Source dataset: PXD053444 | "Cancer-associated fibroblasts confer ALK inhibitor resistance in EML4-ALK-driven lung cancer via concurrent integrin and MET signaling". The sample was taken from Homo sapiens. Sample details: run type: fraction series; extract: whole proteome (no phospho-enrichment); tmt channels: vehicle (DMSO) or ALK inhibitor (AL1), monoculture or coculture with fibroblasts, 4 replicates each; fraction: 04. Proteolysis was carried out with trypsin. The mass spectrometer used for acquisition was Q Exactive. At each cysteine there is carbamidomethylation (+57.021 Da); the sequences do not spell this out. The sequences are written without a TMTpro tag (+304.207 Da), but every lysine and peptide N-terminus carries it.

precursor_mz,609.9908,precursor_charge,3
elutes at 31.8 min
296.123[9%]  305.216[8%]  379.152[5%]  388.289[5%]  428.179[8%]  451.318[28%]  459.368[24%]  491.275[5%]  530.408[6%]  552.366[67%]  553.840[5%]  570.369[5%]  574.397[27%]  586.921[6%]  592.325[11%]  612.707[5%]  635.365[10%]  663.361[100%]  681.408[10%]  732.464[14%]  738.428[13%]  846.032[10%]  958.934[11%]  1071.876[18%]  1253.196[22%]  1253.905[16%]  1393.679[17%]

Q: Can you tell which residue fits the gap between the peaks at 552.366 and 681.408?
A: Gap 129.042: glutamate (E), residue mass 129.043.

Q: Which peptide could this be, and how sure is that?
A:
* EGTAPSENGETK [99%]

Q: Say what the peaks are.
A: {"305.22": "whole tag", "428.18": "int PSEN", "451.32": "y1+", "491.28": "b2+", "552.37": "y2+", "592.33": "b3+", "635.37": "a4+", "663.36": "b4+", "681.41": "y3+", "738.43": "y4+"}

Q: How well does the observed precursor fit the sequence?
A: theoretical_mz=609.9908; error=-0.1 ppm.